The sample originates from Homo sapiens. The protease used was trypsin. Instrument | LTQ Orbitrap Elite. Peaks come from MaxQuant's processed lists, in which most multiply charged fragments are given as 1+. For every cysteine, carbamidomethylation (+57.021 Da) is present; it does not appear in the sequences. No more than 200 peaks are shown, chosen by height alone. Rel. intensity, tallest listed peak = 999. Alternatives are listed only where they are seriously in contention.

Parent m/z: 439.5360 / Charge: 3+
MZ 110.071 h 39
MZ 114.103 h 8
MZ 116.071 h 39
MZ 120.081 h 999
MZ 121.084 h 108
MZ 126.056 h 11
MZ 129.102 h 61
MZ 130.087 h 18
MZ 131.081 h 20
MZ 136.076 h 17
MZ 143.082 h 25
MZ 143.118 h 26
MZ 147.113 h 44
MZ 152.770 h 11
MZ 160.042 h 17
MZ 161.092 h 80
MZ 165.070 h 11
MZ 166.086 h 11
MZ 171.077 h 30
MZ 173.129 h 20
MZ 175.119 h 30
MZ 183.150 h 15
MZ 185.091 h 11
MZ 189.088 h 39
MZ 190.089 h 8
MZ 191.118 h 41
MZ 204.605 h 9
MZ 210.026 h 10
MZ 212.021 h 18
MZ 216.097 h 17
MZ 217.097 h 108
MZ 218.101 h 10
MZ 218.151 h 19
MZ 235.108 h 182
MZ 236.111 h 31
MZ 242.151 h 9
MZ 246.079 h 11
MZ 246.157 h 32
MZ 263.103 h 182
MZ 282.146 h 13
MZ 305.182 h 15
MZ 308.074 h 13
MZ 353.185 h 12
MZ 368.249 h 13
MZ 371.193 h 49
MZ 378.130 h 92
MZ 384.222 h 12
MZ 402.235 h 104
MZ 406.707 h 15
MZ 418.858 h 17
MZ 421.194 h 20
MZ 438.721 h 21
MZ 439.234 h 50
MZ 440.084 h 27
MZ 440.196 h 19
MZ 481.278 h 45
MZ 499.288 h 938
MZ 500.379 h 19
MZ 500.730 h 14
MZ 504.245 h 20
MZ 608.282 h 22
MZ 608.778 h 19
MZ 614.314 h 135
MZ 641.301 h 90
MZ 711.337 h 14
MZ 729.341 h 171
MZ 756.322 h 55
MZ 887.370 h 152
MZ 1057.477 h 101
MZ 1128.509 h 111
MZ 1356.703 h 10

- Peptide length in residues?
  Peptide length = 12 residues.

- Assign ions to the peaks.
  m/z 887.37: y7
m/z 1128.51: y10
m/z 1057.48: y9
m/z 641.30: y5
m/z 161.09: a2
m/z 756.32: y6
m/z 110.07: imm H
m/z 189.09: b2
m/z 246.16: y2
m/z 171.08: b2-H2O
m/z 175.12: y1
m/z 608.28: y11(2+)
m/z 504.25: y4
m/z 500.73: y8(2+)
m/z 190.09: b2 M+1

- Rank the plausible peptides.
  TSAGIMDHEEAR
Conf.: 99%

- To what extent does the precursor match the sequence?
  Calculated m/z 439.5348 implies an error of +2.7 ppm.

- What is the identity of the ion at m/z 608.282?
  The peak at m/z 608.282 belongs to y11(2+), i.e. the last 11 residues (SAGIMDHEEAR), charge 2+.

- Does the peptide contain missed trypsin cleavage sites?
  No, none.

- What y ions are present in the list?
  y1, y2, y4, y5, y6, y7, y8, y9, y10 and y11.